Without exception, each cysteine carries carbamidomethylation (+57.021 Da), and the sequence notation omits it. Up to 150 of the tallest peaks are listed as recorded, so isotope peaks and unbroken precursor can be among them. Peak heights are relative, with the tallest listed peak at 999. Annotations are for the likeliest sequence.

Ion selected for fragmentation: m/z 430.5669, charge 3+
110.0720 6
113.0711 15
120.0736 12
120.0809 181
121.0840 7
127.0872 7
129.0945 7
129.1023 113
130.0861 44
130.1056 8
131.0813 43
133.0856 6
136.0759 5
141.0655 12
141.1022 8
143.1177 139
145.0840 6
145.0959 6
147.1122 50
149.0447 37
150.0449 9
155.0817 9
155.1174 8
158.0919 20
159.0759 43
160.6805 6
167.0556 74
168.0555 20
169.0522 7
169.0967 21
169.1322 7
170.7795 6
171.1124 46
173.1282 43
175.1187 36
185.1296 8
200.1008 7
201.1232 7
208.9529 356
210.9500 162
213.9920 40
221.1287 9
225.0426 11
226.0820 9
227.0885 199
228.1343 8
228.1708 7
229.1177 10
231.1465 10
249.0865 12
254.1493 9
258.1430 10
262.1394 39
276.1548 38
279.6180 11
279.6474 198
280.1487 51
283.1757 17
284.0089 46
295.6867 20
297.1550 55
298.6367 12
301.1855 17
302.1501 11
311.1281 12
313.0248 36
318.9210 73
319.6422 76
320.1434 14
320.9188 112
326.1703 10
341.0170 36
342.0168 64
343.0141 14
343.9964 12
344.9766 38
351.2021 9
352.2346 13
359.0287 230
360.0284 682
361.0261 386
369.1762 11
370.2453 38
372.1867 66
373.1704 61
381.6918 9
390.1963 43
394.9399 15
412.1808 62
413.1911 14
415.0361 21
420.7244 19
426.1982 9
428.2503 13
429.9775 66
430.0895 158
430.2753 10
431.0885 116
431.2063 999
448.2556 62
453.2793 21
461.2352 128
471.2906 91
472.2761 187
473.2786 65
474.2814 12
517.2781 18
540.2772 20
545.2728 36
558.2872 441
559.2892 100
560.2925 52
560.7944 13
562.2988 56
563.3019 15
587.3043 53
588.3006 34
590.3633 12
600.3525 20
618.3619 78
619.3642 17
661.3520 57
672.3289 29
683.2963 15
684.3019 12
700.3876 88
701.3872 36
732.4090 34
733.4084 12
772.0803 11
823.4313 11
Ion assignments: 147.11: y1, 262.14: y2, 390.20: y3, 461.24: y4, 558.29: y5, 279.65: y5++, 672.33: y6, 171.11: b2, 370.25: b4, 471.29: b5, 618.36: b6, 732.41: b7, 129.10: y1-H2O, 130.09: y1-NH3, 372.19: y3-H2O, 373.17: y3-NH3, 540.28: y5-H2O, 141.10: b3-H2O++, 352.23: b4-H2O, 453.28: b5-H2O, 600.35: b6-H2O, 143.12: a2, 590.36: a6, 283.18: internal-KAT-H2O, 297.16: internal-PAQ, 301.19: internal-KAT, 412.18: internal-PAQD, 448.26: internal-KATF, 120.08: imm(F), 121.08: imm(F) iso1, 130.11: y1-H2O iso1, 280.15: y5++ iso1, 559.29: y5 iso1, 560.29: y5 iso2, 619.36: b6 iso1, 733.41: b7 iso1
Suggested sequence: AVKATFNPAQDK
Match probability: 99%
Modified residues: none | Precursor error: +1.0 ppm | Explained intensity: 30% | Bond coverage: 9 of 11 | From protein: Podocalyxin (PODXL, O00592) | Position in protein: 383-394 | Organism: Homo sapiens | Order not shown by the fragments: A1-V2, K3-A4

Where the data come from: The origin of the sample is Homo sapiens. Digestion: trypsin. Fragmented using HCD.